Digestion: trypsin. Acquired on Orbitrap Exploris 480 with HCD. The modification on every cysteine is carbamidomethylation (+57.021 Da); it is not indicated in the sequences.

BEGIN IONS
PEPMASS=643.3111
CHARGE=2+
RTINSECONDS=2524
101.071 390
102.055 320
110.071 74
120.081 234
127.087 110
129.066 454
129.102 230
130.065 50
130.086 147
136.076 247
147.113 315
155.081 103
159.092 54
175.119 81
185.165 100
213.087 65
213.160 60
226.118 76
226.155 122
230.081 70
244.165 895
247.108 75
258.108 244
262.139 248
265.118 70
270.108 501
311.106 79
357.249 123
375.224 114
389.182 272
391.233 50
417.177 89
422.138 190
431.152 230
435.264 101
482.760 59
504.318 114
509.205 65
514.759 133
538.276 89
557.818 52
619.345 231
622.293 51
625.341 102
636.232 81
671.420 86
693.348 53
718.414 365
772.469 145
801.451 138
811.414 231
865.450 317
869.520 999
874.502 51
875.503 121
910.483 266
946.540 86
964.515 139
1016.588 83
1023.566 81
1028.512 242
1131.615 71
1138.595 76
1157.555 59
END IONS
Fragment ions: 101.071 (a2), 102.055 (E immonium), 120.081 (F immonium), 129.066 (b2), 129.102 (y1-H2O), 130.086 (y1-NH3), 136.076 (Y immonium), 147.113 (y1), 226.155 (y2-H2O), 244.165 (y2), 258.108 (b3), 311.106 (internal YM[+15.9949]), 357.249 (y3), 482.760 (y8-CH4SO++), 504.318 (y4), 509.205 (internal M[+15.9949]VDF), 514.759 (y8++), 619.345 (y5), 718.414 (y6), 801.451 (y7-CH4SO), 865.450 (y7), 964.515 (y8-CH4SO), 1028.512 (y8), 1157.555 (y9)
Assignment: GAEYM[+15.9949]VDFLPK (prob. 0.99)
Formula: C59H88N12O18S
Monoisotopic mass: 1284.6060 Da
Matched intensity: 51%
Bond coverage: 9 of 10
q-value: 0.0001
Measured neutral mass: 1284.608 Da
Order taken from the database: G1-A2